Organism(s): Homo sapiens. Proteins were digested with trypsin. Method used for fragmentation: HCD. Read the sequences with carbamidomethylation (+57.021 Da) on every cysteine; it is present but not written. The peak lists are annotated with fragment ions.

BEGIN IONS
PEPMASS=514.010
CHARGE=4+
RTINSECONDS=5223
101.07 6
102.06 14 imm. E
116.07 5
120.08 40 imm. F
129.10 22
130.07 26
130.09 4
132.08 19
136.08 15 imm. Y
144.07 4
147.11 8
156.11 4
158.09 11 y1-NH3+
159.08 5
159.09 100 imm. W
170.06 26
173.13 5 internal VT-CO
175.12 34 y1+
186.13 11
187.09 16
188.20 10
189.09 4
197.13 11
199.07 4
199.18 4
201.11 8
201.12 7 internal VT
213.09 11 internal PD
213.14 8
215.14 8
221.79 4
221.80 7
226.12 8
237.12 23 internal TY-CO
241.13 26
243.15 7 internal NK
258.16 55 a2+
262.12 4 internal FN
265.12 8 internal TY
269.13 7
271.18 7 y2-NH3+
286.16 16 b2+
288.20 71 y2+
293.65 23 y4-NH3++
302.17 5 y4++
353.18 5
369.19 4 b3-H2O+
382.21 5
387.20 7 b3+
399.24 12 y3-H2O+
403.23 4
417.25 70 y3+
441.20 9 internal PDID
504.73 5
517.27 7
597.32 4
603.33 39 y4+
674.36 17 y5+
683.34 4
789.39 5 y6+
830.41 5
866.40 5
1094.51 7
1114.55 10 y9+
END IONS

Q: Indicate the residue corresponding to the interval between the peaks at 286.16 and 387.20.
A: A residue mass of 101.05, that of threonine (T), matches the observed gap of 101.04.

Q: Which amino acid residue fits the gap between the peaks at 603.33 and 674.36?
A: Between the peaks lies a gap of 71.03, matching alanine (A), for which the residue mass is 71.04.

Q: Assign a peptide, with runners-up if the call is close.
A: WVTYFNKPDIDAWELR
Chance of being right: 99%

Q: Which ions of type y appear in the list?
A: y1, y2, y3, y4, y5, y6 and y9.

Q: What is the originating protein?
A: Cytochrome c oxidase subunit 5A, mitochondrial (COX5A, P20674), residues 56 to 71.

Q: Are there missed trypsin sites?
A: None.